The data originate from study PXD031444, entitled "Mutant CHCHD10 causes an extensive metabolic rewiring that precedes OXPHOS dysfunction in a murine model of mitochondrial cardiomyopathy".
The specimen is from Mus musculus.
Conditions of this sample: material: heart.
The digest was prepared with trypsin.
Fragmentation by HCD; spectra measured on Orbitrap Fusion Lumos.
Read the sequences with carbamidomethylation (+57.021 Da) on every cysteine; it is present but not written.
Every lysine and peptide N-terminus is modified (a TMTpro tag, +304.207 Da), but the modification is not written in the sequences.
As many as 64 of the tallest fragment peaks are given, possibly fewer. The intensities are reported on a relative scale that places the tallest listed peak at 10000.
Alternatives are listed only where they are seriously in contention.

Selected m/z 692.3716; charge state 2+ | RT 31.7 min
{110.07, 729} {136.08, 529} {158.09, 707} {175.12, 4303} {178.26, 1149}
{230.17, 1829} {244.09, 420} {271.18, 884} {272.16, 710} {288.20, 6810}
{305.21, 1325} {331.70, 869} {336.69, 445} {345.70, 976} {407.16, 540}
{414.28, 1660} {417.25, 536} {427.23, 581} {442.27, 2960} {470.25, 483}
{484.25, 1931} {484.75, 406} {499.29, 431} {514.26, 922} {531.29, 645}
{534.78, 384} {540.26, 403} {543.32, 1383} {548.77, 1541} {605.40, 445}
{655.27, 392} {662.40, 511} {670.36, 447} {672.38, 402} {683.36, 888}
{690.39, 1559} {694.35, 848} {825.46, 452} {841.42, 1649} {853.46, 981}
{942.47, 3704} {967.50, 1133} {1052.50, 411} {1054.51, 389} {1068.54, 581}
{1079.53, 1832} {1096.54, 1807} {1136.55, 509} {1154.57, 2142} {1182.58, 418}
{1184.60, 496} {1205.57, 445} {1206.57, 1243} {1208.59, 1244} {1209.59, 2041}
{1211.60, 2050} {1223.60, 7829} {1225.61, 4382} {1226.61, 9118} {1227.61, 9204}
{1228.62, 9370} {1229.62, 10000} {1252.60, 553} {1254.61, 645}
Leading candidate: HTFYNELR
Est. probability: 99%
Alternative assignments: n/a
Elemental formula: C57[13C]7H95N15[15N]2O17; Calculated monoisotopic mass: 1382.7267 Da; Mass error: +1.4 ppm; Explained intensity: 36%; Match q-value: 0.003; Termini: one end was not made by the enzyme; Order taken from the database: none
Marked peaks: 110.07 immonium H, 136.08 immonium Y, 158.09 y1-NH3, 175.12 y1, 271.18 y2-NH3, 288.20 y2, 305.21 tag ion, 407.16 YNE internal, 414.28 a1, 417.25 y3, 427.23 b4 2+, 442.27 b1, 484.25 b5 2+, 514.26 y4-NH3, 531.29 y4, 540.26 b6-NH3 2+, 543.32 b2, 548.77 b6 2+, 662.40 a3, 672.38 b3-H2O, 690.39 b3, 694.35 y5, 825.46 a4, 841.42 y6, 853.46 b4, 942.47 y7, 967.50 b5, 1068.54 a6, 1096.54 b6